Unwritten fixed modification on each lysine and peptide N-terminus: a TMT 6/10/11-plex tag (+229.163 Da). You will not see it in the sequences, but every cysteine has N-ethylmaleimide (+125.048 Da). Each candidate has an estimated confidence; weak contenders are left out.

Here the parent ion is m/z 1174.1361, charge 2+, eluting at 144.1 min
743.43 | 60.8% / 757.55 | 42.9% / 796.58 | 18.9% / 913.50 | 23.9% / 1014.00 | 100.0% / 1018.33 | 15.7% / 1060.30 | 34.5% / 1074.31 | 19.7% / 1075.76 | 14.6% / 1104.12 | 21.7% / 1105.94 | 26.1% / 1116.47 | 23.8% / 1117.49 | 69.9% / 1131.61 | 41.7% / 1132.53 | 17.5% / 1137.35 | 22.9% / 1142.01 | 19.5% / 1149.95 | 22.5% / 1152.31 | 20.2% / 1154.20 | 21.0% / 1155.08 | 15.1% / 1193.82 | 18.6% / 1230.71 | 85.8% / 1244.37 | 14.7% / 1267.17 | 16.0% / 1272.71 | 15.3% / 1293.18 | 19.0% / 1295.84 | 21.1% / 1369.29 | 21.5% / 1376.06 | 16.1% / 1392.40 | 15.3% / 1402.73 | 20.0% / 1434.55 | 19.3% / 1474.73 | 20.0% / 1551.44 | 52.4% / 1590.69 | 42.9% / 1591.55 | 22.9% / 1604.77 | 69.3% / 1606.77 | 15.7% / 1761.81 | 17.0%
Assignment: EGVLDAMGDVAFGVPSVIVSR
Confidence in the match: 0.90
Modified residues: only the fixed ones; Elemental formula: C101[13C]4H172N25[15N]O32S; Theoretical neutral mass: 2346.2456 Da; Mass error: +5.1 ppm; Cleavages seen: 6 of 20; Protein: Carboxylesterase 1F (Ces1f, Q91WU0); Location: 413-433; Neutral mass: 2346.258 Da; Order not shown by the fragments: E1-D5, A6-M7, G8-D9, A11-F12, G13-V14, P15-R21
Matched peaks:
1230.71 → y12
1117.49 → b9
1604.77 → y16
743.43 → b5
1590.69 → b14
757.55 → y7
1131.61 → y11
913.50 → y9
1591.55 → b14 isotope
1402.73 → y14
1434.55 → b12
1132.53 → y11 isotope

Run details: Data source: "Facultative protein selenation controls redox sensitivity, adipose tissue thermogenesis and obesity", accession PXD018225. Organism: Mus musculus. Proteins were digested with trypsin. Precursors were fragmented using CID; instrument: LTQ Orbitrap Velos. Fragments were measured at unit resolution, so match them within 0.5 m/z.